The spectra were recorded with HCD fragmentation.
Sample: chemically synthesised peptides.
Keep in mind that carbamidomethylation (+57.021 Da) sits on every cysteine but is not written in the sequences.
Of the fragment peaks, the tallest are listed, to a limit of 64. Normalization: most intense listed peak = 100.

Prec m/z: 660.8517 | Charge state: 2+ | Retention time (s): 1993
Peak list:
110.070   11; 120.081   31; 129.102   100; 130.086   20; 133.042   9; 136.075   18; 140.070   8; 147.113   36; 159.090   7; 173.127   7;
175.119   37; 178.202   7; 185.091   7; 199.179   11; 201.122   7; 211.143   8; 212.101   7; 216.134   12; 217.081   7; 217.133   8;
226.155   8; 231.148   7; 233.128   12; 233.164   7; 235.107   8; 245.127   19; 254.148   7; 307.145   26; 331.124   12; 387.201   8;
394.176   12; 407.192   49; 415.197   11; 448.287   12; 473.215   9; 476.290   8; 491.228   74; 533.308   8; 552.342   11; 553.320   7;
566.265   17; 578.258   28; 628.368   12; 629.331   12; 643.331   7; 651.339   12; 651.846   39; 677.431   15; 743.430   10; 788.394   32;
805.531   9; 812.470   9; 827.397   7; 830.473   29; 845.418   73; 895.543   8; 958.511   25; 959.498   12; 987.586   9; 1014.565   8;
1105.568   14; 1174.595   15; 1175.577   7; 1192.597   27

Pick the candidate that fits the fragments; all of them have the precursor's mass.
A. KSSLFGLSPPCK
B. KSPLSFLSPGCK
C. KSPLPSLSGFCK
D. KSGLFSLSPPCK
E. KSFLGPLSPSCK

Choice E (KSFLGPLSPSCK).

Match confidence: near certain
Annotation: y1 at 147.113, y2 at 307.145, y3 at 394.176, y4 at 491.228, y5 at 578.258, y7 at 788.394, y8 at 845.418, y9 at 958.511, y10 at 1105.568, y11 at 1192.597, b2 at 216.134, b4 at 476.290, b5 at 533.308, b7 at 743.430, b8 at 830.473, b10 at 1014.565, b11 at 1174.595, y1-H2O at 129.102, y1-NH3 at 130.086, y4-H2O at 473.215, y8-H2O at 827.397, y11-NH3 at 1175.577, b8-H2O at 812.470, prec-H2O²⁺ at 651.846, int(LS-CO) at 173.127, int(SP) at 185.091, int(LS) at 201.122, int(PL) at 211.143, int(SF) at 235.107, Imm-F at 120.081, Imm-C(cam) at 133.042